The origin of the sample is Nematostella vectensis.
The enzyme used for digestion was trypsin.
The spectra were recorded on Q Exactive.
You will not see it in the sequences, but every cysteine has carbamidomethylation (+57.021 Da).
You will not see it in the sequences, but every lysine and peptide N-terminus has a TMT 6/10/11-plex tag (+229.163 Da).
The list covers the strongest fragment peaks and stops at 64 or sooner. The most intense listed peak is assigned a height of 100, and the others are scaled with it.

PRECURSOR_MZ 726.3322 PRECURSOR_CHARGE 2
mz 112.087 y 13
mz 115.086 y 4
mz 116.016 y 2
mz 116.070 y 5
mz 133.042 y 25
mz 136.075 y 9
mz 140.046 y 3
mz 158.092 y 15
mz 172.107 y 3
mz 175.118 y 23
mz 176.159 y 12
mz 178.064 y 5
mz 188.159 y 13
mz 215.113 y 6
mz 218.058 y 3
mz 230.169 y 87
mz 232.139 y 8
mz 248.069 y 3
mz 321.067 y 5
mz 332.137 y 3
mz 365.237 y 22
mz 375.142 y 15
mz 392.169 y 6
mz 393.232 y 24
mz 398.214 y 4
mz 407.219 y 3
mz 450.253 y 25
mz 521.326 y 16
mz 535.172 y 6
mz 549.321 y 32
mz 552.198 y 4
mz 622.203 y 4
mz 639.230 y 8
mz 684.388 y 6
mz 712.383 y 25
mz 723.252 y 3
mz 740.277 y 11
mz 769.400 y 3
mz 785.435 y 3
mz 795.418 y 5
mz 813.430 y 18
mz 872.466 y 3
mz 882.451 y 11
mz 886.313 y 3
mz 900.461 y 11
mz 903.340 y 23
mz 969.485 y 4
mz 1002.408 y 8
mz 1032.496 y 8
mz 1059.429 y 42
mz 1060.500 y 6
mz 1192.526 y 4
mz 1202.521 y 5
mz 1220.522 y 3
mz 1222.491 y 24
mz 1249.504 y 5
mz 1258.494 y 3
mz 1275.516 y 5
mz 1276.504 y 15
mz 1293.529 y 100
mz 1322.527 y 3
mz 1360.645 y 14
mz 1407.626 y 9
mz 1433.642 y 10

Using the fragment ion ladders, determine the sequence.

In neutral form, the 2+ precursor at m/z 726.3322 has a mass of 1450.650 Da.

y ladder (C-terminus first), start = water + proton (19.018):
y1 175.118: +156.100 = R
y2 232.139: +57.021 = G
y3 392.169: +160.030 = C(+57.02)
y4 552.198: +160.029 = C(+57.02)
y5 639.230: +87.032 = S
y6 740.277: +101.047 = T
y7 903.340: +163.063 = Y
y8 1002.408: +99.068 = V
y9 1059.429: +57.021 = G
Interval from the last y ion to the full peptide (MH+): 392.23 = Y with the terminal +229.16

b series, reading in from the N-terminus, initial value a proton (1.007):
b1 393.232: +392.225 = Y with the terminal +229.16
b2 450.253: +57.021 = G
b3 549.321: +99.068 = V
b4 712.383: +163.062 = Y
b5 813.430: +101.047 = T
b6 900.461: +87.031 = S
b7 1060.500: +160.039 = C(+57.02)
b8 1220.522: +160.022 = C(+57.02)
From the final b ion to the full peptide (MH+, water subtracted): 213.12 = possibly G + R, or N + V (order not shown)

With a calculated mass of 1450.654 Da, YGVYTSCCGR is the matched peptide.

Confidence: high, 99%
Peak labels: 175.118 [y1] | 232.139 [y2] | 392.169 [y3] | 552.198 [y4] | 639.230 [y5] | 740.277 [y6] | 903.340 [y7] | 1002.408 [y8] | 1059.429 [y9] | 393.232 [b1] | 450.253 [b2] | 549.321 [b3] | 712.383 [b4] | 813.430 [b5] | 900.461 [b6] | 1060.500 [b7] | 1220.522 [b8] | 158.092 [y1-NH3] | 215.113 [y2-NH3] | 375.142 [y3-NH3] | 535.172 [y4-NH3] | 622.203 [y5-NH3] | 723.252 [y6-NH3] | 886.313 [y7-NH3] | 795.418 [b5-H2O] | 882.451 [b6-H2O] | 1202.521 [b8-H2O] | 365.237 [a1] | 521.326 [a3] | 684.388 [a4] | 785.435 [a5] | 872.466 [a6] | 1032.496 [a7] | 1192.526 [a8] | 218.058 [CG internal] | 248.069 [SC internal] | 321.067 [CC internal] | 112.087 [imm. R-NH3] | 133.042 [imm. C(cam)] | 136.075 [imm. Y] | 230.169 [intact tag]